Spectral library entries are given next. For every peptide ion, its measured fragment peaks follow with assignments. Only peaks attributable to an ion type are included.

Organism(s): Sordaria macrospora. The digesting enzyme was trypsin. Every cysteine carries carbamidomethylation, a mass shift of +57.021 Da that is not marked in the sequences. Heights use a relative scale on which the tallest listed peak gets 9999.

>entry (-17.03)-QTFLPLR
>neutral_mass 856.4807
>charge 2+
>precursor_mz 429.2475
mz	Abund	Annotation
645.415	277	y5
498.340	935	y4
385.255	9999	y3
368.230	477	y3-NH3
367.244	265	y3-H2O
342.144	710	b3-H2O
288.204	186	y2
185.092	198	a2
175.119	2213	y1
120.081	4526	imm(F)
86.097	4931	imm(L/I)
70.065	374	imm(P)
Est. probability: 0.99

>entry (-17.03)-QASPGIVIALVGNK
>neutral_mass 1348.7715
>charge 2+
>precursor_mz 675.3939
mz	Abund	Annotation
1080.671	281	y11
983.621	1732	y10
926.594	1172	y9
813.518	9999	y8
714.450	5624	y7
636.337	1050	b7
601.367	3444	y6
551.351	258	int PGIVIA
540.841	1406	y11^2
537.267	1803	b6
530.331	1579	y5
509.272	1914	a6
480.316	282	int PGIVI
424.182	4731	b5
417.245	2134	y4
406.173	258	b5-H2O
397.281	934	int IVIA
396.187	990	a5
367.233	1196	int PGIV
367.160	1215	b4
349.152	297	b4-H2O
339.165	444	a4
318.177	2486	y3
284.196	847	int VIA
268.165	1722	int PGI
261.156	654	y2
242.114	593	a3
213.159	286	int IV
185.128	391	int IA
155.081	1526	a2
147.113	559	y1
129.102	897	y1-H2O
Est. probability: 0.99

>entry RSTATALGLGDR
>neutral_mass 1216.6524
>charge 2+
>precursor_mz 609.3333
mz	Abund	Annotation
1061.549	2984	y11
1043.547	6973	b11
974.520	2052	y10
873.475	600	y9
871.504	1145	b9
758.411	2102	b8
701.393	1924	b7
600.819	9999	precursor-NH3^2
600.326	3447	precursor-H2O^2
500.248	763	b5-NH3
330.141	708	y3-NH3
175.119	7882	y1
157.109	1291	y1-H2O
86.097	2024	imm(L/I)
Est. probability: 0.99

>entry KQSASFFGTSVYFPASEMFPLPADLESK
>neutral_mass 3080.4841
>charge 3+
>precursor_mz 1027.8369
mz	Abund	Annotation
1631.791	1091	y15
1463.698	296	y13
1450.703	3464	b13
1433.684	384	b13-NH3
1432.694	246	b13-H2O
1376.656	270	y12
1303.621	1384	b12
1247.630	1327	y11
1140.566	1113	b11
1122.553	318	b11-H2O
1116.593	2959	y10
1041.496	298	b10
1023.477	513	b10-H2O
969.526	9999	y9
954.471	294	b9
872.459	441	y8
796.396	643	b7
759.387	6220	y7
741.376	262	y7-H2O
663.281	655	int PASEMF
591.297	398	y5
526.248	637	int PADLE
516.212	461	int PASEM
494.258	310	int PLPAD
476.274	683	y4
385.169	1235	int PASE
345.178	257	y3-H2O
284.124	471	int PAD
256.129	412	int PAS
238.118	542	int PAS-H2O
234.145	422	y2
217.081	257	int SE
Est. probability: 0.99